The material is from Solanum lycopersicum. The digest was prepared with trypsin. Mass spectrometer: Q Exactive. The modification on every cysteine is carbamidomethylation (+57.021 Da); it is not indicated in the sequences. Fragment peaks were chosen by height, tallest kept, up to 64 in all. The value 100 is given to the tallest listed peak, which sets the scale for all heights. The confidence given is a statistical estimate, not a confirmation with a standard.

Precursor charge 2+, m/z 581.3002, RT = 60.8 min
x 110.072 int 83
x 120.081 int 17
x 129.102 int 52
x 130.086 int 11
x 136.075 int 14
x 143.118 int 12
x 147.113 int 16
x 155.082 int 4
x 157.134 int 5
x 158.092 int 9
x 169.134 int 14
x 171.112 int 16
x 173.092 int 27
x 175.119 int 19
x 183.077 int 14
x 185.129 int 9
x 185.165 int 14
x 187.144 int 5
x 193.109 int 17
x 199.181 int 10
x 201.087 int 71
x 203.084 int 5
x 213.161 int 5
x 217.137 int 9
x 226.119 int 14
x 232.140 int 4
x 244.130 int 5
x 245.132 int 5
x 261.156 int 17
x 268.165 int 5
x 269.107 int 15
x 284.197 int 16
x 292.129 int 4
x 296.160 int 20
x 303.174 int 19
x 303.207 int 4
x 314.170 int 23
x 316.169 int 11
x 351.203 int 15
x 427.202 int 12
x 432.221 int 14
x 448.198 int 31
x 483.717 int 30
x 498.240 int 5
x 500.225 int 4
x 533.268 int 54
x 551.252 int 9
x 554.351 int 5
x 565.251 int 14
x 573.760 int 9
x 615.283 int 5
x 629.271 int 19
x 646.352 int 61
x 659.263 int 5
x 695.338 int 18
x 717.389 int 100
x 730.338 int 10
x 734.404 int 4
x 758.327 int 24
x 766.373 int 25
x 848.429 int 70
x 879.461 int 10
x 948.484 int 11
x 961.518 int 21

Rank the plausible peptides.
EALMALTEAGR (confidence 0.99)

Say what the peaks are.
AL-28 internal 157.134
y1-17 158.092
a2 173.092
y1 175.119
b2-18 183.077
AL internal 185.129
b2 201.087
MA internal 203.084
LM-28 internal 217.137
y2 232.140
LM internal 245.132
b3-18 296.160
y3 303.174
b3 314.170
ALM internal 316.169
b4-18 427.202
y4 432.221
b5-18 498.240
y5 533.268
y6 646.352
y7 717.389
y8 848.429
y9 961.518
Likely interfering peptide: VALIAGYGDVGK, 2+, precursor 581.83. Ions: y1 147.113, b2 171.112, b3 284.197, y7 695.338, y8 766.373, y9 879.461